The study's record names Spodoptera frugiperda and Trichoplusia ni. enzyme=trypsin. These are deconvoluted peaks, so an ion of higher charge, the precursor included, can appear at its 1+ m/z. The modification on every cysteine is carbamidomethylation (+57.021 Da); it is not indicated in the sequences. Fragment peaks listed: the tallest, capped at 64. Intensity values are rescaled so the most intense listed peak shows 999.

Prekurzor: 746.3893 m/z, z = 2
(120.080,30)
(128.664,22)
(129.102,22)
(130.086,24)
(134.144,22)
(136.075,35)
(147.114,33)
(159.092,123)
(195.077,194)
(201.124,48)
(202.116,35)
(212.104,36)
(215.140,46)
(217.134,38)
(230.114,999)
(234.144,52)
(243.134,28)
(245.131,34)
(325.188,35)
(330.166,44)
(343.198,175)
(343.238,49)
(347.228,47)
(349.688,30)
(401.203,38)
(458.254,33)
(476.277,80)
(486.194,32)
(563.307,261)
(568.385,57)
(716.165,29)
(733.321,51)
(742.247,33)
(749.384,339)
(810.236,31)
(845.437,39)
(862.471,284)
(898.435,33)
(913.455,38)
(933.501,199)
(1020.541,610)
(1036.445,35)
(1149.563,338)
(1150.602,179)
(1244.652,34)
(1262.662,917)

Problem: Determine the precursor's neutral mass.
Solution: Evaluating 2 × (m/z − 1.00728) gives 1490.764 Da.

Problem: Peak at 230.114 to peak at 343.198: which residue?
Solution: The spacing comes out at 113.084. That corresponds to leucine or isoleucine (L/I), residue mass 113.084.

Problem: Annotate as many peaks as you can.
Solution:
129.102	y1-H2O
130.086	y1-NH3
147.114	y1
159.092	W immonium
201.124	LS internal
202.116	a2
212.104	b2-H2O
215.140	LE-CO internal
230.114	b2
234.144	y2
243.134	LE internal
325.188	b3-H2O
330.166	LES internal
343.198	b3
347.228	y3
401.203	LESA internal
458.254	y4-H2O
476.277	y4
563.307	y5
749.384	y6
845.437	y7-NH3
862.471	y7
933.501	y8
1020.541	y9
1149.563	y10
1244.652	y11-H2O
1262.662	y11

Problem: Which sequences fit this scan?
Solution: TQLESALWSELSK (prob. 99%)

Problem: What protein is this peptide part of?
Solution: Glypican-6 (LOC118262232, A0A9R0EEH4, Spodoptera frugiperda), residues 99 to 111 (shared; other genes: 2).

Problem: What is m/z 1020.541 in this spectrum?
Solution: m/z 1020.541 is labelled y9, which refers to the last 9 residues (SALWSELSK), charge 1+.

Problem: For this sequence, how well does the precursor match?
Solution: From the calculated m/z, 746.3881, an error of +1.6 ppm follows.